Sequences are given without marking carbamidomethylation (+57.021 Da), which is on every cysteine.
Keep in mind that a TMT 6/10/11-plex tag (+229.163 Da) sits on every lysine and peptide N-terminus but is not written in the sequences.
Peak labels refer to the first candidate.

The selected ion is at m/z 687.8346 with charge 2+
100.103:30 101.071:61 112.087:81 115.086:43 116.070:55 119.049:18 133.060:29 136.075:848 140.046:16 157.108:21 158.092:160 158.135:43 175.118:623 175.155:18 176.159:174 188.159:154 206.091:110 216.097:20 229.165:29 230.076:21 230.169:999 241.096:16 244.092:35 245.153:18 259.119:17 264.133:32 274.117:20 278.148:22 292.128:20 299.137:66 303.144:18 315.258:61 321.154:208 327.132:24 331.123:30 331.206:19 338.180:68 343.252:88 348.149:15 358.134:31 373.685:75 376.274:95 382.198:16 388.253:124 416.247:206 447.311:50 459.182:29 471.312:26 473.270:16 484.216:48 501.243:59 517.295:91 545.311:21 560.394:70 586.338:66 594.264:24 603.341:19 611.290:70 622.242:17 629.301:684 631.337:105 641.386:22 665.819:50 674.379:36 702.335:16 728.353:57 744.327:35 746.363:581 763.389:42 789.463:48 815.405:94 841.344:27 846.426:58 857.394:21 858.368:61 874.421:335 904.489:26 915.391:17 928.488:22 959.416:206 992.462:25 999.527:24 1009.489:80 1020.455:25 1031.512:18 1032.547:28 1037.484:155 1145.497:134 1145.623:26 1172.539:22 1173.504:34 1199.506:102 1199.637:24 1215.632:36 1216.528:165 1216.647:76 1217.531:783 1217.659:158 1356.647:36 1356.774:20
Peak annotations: immonium Q at 101.071 | immonium R-NH3 at 112.087 | immonium Y at 136.075 | y1-H2O at 157.108 | y1-NH3 at 158.092 | y1 at 175.118 | internal-TN at 216.097 | internal-ND at 230.076 | cleaved tag at 230.169 | internal-DQ at 244.092 | internal-QY-CO at 264.133 | internal-QY at 292.128 | internal-YY-CO at 299.137 | y2-NH3 at 321.154 | internal-YY at 327.132 | internal-TND at 331.123 | y2 at 338.180 | internal-NDQ at 358.134 | a1 at 388.253 | b1 at 416.247 | internal-TNDQ at 459.182 | y3-NH3 at 484.216 | y3 at 501.243 | b2 at 517.295 | a3 at 603.341 | y4-H2O at 611.290 | y4 at 629.301 | b3 at 631.337 | b4-H2O at 728.353 | y5 at 744.327 | b4 at 746.363 | y6-NH3 at 841.344 | a5 at 846.426 | b5-NH3 at 857.394 | y6 at 858.368 | b5 at 874.421 | y7 at 959.416 | a6 at 1009.489 | b6-NH3 at 1020.455 | b6 at 1037.484
Peptide call: WTNDQYYR (confidence 0.99)
Modified residues: only the fixed ones | Formula: C60[13C]4H88N15[15N]O18 | Precursor error: -1.5 ppm | Protein match: Tudor domain-containing protein (NEMVEDRAFT_v1g247841, A7SWQ8) | Residues: 185-192 | Order not fixed by the main ion series: none

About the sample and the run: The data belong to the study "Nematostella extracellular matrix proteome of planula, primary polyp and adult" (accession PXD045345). Species sampled: Nematostella vectensis. Conditions of this sample: material: decellularized mesoglea (extracellular matrix). Digestion enzyme: trypsin. The measurements were made on Q Exactive.